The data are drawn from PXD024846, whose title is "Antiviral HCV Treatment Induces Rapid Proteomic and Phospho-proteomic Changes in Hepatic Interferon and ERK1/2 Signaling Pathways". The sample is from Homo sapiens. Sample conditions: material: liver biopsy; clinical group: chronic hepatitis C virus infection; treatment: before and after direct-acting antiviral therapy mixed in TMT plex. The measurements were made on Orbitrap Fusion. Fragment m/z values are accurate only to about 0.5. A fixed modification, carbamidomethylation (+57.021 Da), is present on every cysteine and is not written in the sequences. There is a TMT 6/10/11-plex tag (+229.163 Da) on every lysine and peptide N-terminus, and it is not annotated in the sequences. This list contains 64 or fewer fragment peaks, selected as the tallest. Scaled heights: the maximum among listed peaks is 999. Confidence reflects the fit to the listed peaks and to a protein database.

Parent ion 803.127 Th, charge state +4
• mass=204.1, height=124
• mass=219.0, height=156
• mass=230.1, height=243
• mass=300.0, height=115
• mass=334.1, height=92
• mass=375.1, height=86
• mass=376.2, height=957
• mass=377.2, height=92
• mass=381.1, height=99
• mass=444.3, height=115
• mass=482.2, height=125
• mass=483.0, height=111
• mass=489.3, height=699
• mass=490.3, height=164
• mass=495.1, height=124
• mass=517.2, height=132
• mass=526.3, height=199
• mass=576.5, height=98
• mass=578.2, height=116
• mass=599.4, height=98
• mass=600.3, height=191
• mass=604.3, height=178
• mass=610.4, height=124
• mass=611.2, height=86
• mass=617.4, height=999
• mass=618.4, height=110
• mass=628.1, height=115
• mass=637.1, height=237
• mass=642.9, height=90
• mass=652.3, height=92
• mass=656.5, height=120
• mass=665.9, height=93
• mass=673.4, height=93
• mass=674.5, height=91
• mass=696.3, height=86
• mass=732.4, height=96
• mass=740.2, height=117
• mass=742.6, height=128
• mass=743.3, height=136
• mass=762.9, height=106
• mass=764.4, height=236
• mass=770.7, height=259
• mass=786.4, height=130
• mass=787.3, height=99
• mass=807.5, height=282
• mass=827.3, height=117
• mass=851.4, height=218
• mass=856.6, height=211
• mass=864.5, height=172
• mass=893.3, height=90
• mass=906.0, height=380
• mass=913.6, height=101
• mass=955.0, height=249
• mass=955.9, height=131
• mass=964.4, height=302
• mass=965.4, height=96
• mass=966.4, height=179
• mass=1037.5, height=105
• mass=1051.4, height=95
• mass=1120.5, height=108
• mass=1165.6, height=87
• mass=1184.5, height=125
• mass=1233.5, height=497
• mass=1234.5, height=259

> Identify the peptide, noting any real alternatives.
#1 HDEESHSLS[Phospho]PPGENTVM[Oxidation]ADSFQIK | probable
#2 HDEESHS[Phospho]LSPPGENTVM[Oxidation]ADSFQIK | outside chance
The peaks do not settle the modification site.

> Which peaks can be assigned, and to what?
[(376.2, "y(1)"), (377.2, "y(1) isotope"), (482.2, "b(2)"), (489.3, "y(2)"), (490.3, "y(2) isotope"), (526.3, "b(7)^2+"), (599.4, "y(3)-H2O"), (617.4, "y(3)"), (618.4, "y(3) isotope"), (665.9, "b(10)-H3PO4^2+"), (740.2, "b(4)"), (764.4, "y(4)"), (807.5, "b(13)-H3PO4^2+"), (827.3, "b(5)"), (851.4, "y(5)"), (856.6, "b(13)^2+"), (864.5, "b(14)-H3PO4^2+"), (913.6, "b(14)^2+"), (955.0, "b(15)-H2O^2+"), (964.4, "b(6)"), (965.4, "b(6) isotope"), (966.4, "y(6)"), (1037.5, "y(7)"), (1051.4, "b(7)"), (1184.5, "y(8)"), (1233.5, "b(9)-H3PO4"), (1234.5, "b(9)-H3PO4 isotope")]